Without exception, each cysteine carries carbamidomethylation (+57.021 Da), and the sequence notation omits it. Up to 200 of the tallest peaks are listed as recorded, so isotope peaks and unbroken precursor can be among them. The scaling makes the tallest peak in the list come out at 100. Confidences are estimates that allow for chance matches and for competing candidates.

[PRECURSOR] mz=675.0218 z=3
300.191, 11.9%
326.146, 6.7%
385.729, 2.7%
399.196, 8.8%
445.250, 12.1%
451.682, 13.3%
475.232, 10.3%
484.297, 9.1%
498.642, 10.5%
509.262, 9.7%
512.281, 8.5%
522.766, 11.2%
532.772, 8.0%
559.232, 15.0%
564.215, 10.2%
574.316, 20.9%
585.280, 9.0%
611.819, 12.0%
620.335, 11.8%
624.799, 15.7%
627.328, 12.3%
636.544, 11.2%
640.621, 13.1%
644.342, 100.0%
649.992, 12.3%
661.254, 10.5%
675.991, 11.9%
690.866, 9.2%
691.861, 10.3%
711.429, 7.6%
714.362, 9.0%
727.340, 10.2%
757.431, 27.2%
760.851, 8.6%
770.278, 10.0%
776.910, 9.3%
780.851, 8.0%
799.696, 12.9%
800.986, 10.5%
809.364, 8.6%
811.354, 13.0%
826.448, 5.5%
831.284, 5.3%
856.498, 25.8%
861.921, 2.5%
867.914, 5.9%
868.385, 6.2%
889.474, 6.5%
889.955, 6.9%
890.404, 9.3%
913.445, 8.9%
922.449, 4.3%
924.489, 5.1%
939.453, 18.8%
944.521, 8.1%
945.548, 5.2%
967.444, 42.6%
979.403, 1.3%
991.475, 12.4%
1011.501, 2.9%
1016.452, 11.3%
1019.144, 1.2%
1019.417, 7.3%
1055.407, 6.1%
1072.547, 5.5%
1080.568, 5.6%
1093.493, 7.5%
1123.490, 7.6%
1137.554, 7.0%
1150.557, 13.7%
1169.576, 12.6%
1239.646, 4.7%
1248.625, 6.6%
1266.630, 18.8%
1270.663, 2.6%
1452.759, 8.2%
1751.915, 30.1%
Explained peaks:
644.34 y6
967.44 b10
1751.92 y17
757.43 y7
856.50 y8
1266.63 b13
939.45 a10
811.35 b8
627.33 y6-NH3
445.25 y4
300.19 internal-VIS
399.20 internal-AQQA
1248.63 b13-H2O
868.39 b9
924.49 y18-NH3 2+
Suggested sequence: GTLSDEHAGVISVLAQQAAR 0.90
Modifications: none | Formula: C85H143N27O30 | Monoisotopic mass: 2022.0494 Da | Error: -2.9 ppm | Share of listed intensity explained: 38% | From protein: Ragulator complex protein LAMTOR5 (Lamtor5, Q9D1L9) | Organism: Mus musculus | Stretches of unproven order: G1-L3, S4-A8, I11-S12, A15-Q16, Q17-R20

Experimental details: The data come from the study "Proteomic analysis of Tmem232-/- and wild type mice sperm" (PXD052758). Sample source (organism): Mus musculus. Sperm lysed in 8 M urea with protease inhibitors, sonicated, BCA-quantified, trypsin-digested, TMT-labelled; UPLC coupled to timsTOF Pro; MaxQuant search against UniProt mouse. Conditions of this sample: material: sperm from caudal epididymis; time: 8 weeks old; multiplexed genotypes: Tmem232 knockout and wild type. Cleavage enzyme: trypsin. Spectrometer: timsTOF Pro. The software merged each recognised isotope cluster into one peak at charge 1.